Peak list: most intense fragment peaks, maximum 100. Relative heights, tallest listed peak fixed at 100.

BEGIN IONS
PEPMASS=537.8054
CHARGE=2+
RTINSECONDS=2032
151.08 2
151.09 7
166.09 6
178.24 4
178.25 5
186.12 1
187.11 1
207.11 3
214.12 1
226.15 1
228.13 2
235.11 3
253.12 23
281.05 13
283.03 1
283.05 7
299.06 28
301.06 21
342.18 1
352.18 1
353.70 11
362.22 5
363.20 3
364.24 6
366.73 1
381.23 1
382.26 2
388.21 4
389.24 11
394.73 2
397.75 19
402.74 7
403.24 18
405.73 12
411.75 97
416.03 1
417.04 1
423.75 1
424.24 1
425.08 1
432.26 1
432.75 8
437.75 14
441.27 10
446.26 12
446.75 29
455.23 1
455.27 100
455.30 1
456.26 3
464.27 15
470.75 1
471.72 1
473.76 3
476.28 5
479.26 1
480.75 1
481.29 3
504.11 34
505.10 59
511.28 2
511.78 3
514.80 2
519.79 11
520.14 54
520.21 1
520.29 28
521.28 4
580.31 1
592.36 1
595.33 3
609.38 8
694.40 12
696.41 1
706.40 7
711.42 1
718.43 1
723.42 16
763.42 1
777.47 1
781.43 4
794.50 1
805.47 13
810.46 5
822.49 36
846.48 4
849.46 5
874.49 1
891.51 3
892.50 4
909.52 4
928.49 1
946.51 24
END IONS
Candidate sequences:
- KPRNLNVSF (prob. 0.99)
Modifications: none
Molecular formula: C48H79N15O13
Calculated mass: 1073.5982 Da
Error: -1.8 ppm
Share of listed intensity explained: 52%
Bonds covered: 7 of 8
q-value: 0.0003
Protein's organism: Homo sapiens
Stretches of unproven order: N4-L5
Peaks accounted for: 455.27: b8++ | 411.75: b7++ | 822.49: b7+ | 446.75: b8-NH3++ | 946.51: y8+ | 253.12: y2+ | 403.24: b7-NH3++ | 723.42: b6+ | 805.47: b7-NH3+ | 694.40: internal PRNLNV | 446.26: b8-H2O++ | 353.70: b6-NH3++ | 609.38: b5+ | 402.74: b7-H2O++ | 706.40: b6-NH3+ | 364.24: b3-H2O+ | 166.09: y1+ | 362.22: b6++ | 849.46: y7+ | 909.52: b8+ | 892.50: b8-NH3+ | 891.51: b8-H2O+ | 481.29: internal PRNL | 235.11: y2-H2O+ | 595.33: internal PRNLN | 473.76: y8++ | 382.26: b3+ | 228.13: internal NL | 352.18: y3+ | 187.11: internal VS | 794.50: a7+ | 226.15: b2+ | 928.49: y8-H2O+ | 342.18: internal NLN | 186.12: internal NV-CO | 214.12: internal NV | 592.36: b5-NH3+

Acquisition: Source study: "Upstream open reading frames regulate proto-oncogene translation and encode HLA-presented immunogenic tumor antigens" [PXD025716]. The sample was prepared from Homo sapiens. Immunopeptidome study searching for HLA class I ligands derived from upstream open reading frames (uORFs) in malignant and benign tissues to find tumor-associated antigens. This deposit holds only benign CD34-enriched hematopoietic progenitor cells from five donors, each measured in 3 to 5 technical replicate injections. Recorded for this sample: material: CD34-enriched hematopoietic progenitor cells from mobilized blood; clinical group: benign (no hematological malignancy); extract: HLA class I peptides (W6/32 immunoaffinity); method: nano-LC-MS/MS, Orbitrap Fusion Lumos, CID, positive. No protease was added before measurement. Fragmentation | CID.